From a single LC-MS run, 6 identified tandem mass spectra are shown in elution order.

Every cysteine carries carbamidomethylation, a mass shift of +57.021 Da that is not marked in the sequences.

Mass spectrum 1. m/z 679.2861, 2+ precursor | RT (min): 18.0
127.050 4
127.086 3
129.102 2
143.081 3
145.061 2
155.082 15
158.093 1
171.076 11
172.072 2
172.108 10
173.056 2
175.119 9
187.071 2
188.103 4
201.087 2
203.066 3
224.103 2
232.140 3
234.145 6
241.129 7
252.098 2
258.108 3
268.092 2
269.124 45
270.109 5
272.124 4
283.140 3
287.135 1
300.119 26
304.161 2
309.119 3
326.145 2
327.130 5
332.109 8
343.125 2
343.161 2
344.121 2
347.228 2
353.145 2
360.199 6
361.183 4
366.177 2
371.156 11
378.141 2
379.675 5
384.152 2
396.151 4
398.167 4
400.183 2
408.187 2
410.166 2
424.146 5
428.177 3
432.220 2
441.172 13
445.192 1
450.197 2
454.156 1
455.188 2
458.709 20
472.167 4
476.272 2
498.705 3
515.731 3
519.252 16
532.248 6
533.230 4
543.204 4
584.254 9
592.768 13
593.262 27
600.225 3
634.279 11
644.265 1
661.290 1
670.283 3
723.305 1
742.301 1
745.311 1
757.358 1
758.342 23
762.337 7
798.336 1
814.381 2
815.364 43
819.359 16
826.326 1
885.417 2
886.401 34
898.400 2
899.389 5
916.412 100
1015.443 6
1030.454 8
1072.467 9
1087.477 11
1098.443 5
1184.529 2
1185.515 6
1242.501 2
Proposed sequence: GDPGNPGQDSQER isolated at M+1
Estimated confidence: fairly high
Monoisotopic mass: 1355.5702 Da | Bonds covered: 11 of 12
Matched peaks:
| m/z | ion |
|---|---|
| 175.119 | y(1) |
| 304.161 | y(2) |
| 432.220 | y(3) |
| 519.252 | y(4) |
| 634.279 | y(5) |
| 762.337 | y(6) |
| 819.359 | y(7) |
| 916.412 | y(8) |
| 458.709 | y(8)++ |
| 1030.454 | y(9) |
| 515.731 | y(9)++ |
| 1087.477 | y(10) |
| 1184.529 | y(11) |
| 592.768 | y(11)++ |
| 173.056 | b(2) |
| 270.109 | b(3) |
| 327.130 | b(4) |
| 441.172 | b(5) |
| 723.305 | b(8) |
| 158.093 | y(1)-NH3 |
| 287.135 | y(2)-NH3 |
| 745.311 | y(6)-NH3 |
| 898.400 | y(8)-H2O |
| 899.389 | y(8)-NH3 |
| 450.197 | y(8)-NH3++ |
| 584.254 | y(11)-NH3++ |
| 252.098 | b(3)-H2O |
| 309.119 | b(4)-H2O |
| 424.146 | b(5)-NH3 |
| 145.061 | a(2) |
| 670.283 | precursor-NH3++ |
| 269.124 | PGN internal |
| 283.140 | PGQ internal |
| 326.145 | GNPG internal |
| 366.177 | PGNP internal |
| 384.152 | DPGN internal |
| 398.167 | PGQD internal |

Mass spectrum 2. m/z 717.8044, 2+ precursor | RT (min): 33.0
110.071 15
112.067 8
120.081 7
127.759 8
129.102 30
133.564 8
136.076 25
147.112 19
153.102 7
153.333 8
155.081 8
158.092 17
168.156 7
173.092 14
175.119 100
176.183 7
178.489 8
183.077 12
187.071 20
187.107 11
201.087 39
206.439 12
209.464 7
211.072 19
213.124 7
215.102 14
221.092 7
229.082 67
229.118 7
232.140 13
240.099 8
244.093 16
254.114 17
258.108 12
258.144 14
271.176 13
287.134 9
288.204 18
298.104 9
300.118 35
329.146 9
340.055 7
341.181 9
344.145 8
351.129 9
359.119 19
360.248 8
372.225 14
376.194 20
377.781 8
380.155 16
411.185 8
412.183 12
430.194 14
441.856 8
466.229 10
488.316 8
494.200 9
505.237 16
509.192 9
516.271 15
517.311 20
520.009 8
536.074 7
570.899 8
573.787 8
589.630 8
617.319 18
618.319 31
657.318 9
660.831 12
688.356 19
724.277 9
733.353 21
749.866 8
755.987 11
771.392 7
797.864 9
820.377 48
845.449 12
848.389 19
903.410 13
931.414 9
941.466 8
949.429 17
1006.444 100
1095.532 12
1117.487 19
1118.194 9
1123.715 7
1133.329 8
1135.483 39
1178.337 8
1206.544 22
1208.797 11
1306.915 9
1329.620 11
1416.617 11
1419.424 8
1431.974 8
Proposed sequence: (+42.01)-ADAEGESDLENSR
Estimated confidence: high
Monoisotopic mass: 1433.5906 Da | Error: +2.5 ppm | Bonds covered: 10 of 12
Matched peaks:
| m/z | ion |
|---|---|
| 175.119 | y(1) |
| 376.194 | y(3) |
| 505.237 | y(4) |
| 618.319 | y(5) |
| 733.353 | y(6) |
| 820.377 | y(7) |
| 949.429 | y(8) |
| 1006.444 | y(9) |
| 1135.483 | y(10) |
| 229.082 | b(2) |
| 300.118 | b(3) |
| 158.092 | y(1)-NH3 |
| 931.414 | y(8)-H2O |
| 1117.487 | y(10)-H2O |
| 211.072 | b(2)-H2O |
| 201.087 | a(2) |
| 187.071 | DA internal |
| 229.118 | DL internal |
| 240.099 | AEG-H2O internal |
| 244.093 | EN internal |
| 258.108 | AEG internal |

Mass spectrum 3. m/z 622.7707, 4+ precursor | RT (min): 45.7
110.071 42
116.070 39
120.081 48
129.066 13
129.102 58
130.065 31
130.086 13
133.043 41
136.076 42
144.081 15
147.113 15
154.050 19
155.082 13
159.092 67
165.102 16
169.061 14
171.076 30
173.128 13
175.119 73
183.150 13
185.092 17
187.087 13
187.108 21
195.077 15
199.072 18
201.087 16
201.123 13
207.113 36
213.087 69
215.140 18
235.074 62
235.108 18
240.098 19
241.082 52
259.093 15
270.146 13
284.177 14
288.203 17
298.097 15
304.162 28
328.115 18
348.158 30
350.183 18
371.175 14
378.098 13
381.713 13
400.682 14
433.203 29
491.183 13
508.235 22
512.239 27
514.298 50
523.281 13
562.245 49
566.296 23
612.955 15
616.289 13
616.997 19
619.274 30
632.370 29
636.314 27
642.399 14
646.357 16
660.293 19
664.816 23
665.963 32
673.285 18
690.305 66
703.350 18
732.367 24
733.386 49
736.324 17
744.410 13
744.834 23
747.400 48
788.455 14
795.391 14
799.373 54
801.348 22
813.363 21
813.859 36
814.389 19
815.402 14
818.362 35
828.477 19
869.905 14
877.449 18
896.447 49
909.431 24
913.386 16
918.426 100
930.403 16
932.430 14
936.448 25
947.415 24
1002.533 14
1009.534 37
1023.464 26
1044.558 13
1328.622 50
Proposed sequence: (+42.01)-TDSFCPLHCPAHSHYSICTR
Estimated confidence: high
Monoisotopic mass: 2487.0518 Da | Error: +0.8 ppm | Bonds covered: 13 of 19
Matched peaks:
| m/z | ion |
|---|---|
| 175.119 | y(1) |
| 636.314 | y(5) |
| 799.373 | y(6) |
| 936.448 | y(7) |
| 1023.464 | y(8) |
| 512.239 | y(8)++ |
| 616.289 | y(10)++ |
| 1328.622 | y(11) |
| 664.816 | y(11)++ |
| 744.834 | y(12)++ |
| 813.363 | y(13)++ |
| 869.905 | y(14)++ |
| 918.426 | y(15)++ |
| 665.963 | y(16)+++ |
| 259.093 | b(2) |
| 736.324 | y(12)-NH3++ |
| 909.431 | y(15)-H2O++ |
| 241.082 | b(2)-H2O |
| 328.115 | b(3)-H2O |
| 116.070 | a(1) |
| 371.175 | CPL internal |
| 508.235 | CPLH internal |
| 110.071 | imm(H) |
| 120.081 | imm(F) |
| 133.043 | imm(C(cam)) |
| 136.076 | imm(Y) |
| 813.859 | y(13)++ isotope |

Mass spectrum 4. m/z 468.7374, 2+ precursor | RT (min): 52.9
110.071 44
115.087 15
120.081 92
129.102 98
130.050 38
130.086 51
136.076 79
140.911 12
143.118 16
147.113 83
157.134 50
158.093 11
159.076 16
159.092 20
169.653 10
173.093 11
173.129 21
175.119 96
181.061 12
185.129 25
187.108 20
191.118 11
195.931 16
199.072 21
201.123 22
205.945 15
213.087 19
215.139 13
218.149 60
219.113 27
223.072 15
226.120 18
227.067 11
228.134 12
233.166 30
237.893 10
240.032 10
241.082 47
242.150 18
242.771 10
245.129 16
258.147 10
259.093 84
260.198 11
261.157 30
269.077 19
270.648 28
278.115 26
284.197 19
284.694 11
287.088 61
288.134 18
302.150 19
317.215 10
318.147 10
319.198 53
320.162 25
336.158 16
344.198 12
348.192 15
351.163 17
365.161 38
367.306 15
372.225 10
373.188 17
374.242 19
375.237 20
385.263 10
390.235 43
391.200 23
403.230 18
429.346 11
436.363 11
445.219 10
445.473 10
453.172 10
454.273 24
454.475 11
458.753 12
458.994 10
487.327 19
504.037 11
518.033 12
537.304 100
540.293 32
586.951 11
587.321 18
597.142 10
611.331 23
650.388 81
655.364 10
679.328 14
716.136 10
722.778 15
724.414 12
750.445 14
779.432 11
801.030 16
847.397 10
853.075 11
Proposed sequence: (+42.01)-DEIFATAK
Estimated confidence: high
Monoisotopic mass: 935.4600 Da | Error: +0.2 ppm | Bonds covered: 7 of 7
Matched peaks:
| m/z | ion |
|---|---|
| 147.113 | y(1) |
| 218.149 | y(2) |
| 319.198 | y(3) |
| 390.235 | y(4) |
| 537.304 | y(5) |
| 650.388 | y(6) |
| 779.432 | y(7) |
| 287.088 | b(2) |
| 129.102 | y(1)-H2O |
| 130.086 | y(1)-NH3 |
| 201.123 | y(2)-NH3 |
| 372.225 | y(4)-H2O |
| 187.108 | y(4)-NH3++ |
| 269.077 | b(2)-H2O |
| 130.050 | a(1) |
| 259.093 | a(2) |
| 302.150 | FAT-H2O internal |
| 320.162 | FAT internal |
| 391.200 | FATA internal |
| 120.081 | imm(F) |

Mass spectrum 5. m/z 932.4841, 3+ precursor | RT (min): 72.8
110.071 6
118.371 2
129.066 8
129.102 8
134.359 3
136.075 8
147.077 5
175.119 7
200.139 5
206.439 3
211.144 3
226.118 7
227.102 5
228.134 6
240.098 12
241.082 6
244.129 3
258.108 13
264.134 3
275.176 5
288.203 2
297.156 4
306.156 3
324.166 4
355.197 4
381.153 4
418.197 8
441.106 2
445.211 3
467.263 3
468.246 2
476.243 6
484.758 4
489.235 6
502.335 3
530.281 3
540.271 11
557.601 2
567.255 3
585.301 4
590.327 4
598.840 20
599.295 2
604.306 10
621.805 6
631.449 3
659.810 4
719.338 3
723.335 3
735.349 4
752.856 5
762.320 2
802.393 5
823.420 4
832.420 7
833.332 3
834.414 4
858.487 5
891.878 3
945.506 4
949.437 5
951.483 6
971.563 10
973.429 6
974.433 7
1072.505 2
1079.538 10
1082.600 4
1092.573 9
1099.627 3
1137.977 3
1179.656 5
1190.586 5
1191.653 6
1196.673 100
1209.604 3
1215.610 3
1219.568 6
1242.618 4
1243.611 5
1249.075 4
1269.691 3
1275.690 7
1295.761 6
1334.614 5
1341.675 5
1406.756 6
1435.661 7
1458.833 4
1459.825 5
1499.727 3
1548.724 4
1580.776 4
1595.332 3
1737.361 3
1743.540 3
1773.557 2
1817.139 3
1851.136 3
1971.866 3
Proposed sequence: EQPEKEPELQQYVPQLQNNTILR isolated at M+1
Estimated confidence: fairly high
Monoisotopic mass: 2793.4297 Da | Bonds covered: 8 of 22
Matched peaks:
| m/z | ion |
|---|---|
| 175.119 | y(1) |
| 288.203 | y(2) |
| 502.335 | y(4) |
| 858.487 | y(7) |
| 971.563 | y(8) |
| 1099.627 | y(9) |
| 1196.673 | y(10) |
| 598.840 | y(10)++ |
| 258.108 | b(2) |
| 1082.600 | y(9)-NH3 |
| 1179.656 | y(10)-NH3 |
| 590.327 | y(10)-NH3++ |
| 240.098 | b(2)-H2O |
| 241.082 | b(2)-NH3 |
| 723.335 | b(6)-H2O |
| 226.118 | QP internal |
| 227.102 | PE internal |
| 355.197 | PEK internal |
| 467.263 | PQLQ internal |
| 468.246 | PELQ internal |
| 136.075 | imm(Y) |

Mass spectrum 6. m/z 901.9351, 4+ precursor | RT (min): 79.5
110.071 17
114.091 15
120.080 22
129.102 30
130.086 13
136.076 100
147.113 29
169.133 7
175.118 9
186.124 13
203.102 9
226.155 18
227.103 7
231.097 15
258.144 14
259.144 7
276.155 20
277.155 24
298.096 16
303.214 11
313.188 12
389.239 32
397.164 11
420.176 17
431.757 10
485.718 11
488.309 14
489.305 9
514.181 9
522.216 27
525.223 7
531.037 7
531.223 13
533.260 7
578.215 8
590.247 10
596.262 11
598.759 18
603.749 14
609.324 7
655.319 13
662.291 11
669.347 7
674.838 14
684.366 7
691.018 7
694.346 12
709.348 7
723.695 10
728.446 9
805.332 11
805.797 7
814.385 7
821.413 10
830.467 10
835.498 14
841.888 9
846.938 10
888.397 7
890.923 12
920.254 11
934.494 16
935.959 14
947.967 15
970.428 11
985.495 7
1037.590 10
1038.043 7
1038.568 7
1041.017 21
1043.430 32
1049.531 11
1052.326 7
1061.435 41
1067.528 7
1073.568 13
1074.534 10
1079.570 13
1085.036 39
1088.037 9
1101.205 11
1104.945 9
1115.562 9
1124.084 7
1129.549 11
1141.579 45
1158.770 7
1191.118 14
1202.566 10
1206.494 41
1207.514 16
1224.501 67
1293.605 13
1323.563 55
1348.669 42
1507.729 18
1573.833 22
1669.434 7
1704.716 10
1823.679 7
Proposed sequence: (+42.01)-VYDLHGSCSYVLAQVCHPKPGDEDFSIVLEK
Estimated confidence: high
Monoisotopic mass: 3603.7014 Da | Error: +2.7 ppm | Bonds covered: 18 of 30
Matched peaks:
| m/z | ion |
|---|---|
| 147.113 | y(1) |
| 276.155 | y(2) |
| 389.239 | y(3) |
| 488.309 | y(4) |
| 835.498 | y(7) |
| 1079.570 | y(9) |
| 1348.669 | y(12) |
| 674.838 | y(12)++ |
| 1573.833 | y(14) |
| 935.959 | y(16)++ |
| 985.495 | y(17)++ |
| 1049.531 | y(18)++ |
| 1085.036 | y(19)++ |
| 723.695 | y(19)+++ |
| 1141.579 | y(20)++ |
| 1191.118 | y(21)++ |
| 420.176 | b(3) |
| 533.260 | b(4) |
| 814.385 | b(7) |
| 1061.435 | b(9) |
| 531.223 | b(9)++ |
| 1224.501 | b(10) |
| 1323.563 | b(11) |
| 662.291 | b(11)++ |
| 129.102 | y(1)-H2O |
| 130.086 | y(1)-NH3 |
| 258.144 | y(2)-H2O |
| 846.938 | y(15)-H2O++ |
| 1041.017 | y(18)-NH3++ |
| 1043.430 | b(9)-H2O |
| 522.216 | b(9)-H2O++ |
| 1206.494 | b(10)-H2O |
| 603.749 | b(10)-H2O++ |
| 114.091 | a(1) |
| 277.155 | a(2) |
| 226.155 | PK internal |
| 298.096 | CH internal |
| 313.188 | LAQ internal |
| 397.164 | VCH internal |
| 514.181 | PGDED internal |
| 525.223 | QVCH internal |
| 110.071 | imm(H) |
| 120.080 | imm(F) |
| 136.076 | imm(Y) |

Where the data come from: Sample origin: Homo sapiens. The sample: clinical group: histologically normal; time: adult; material: rectum; extract: SDS-PAGE gel protein fractionation; method: gel fractionation, LTQ Orbitrap Elite; fraction: 11. Digestion was done with trypsin. Fragment ions were generated by HCD.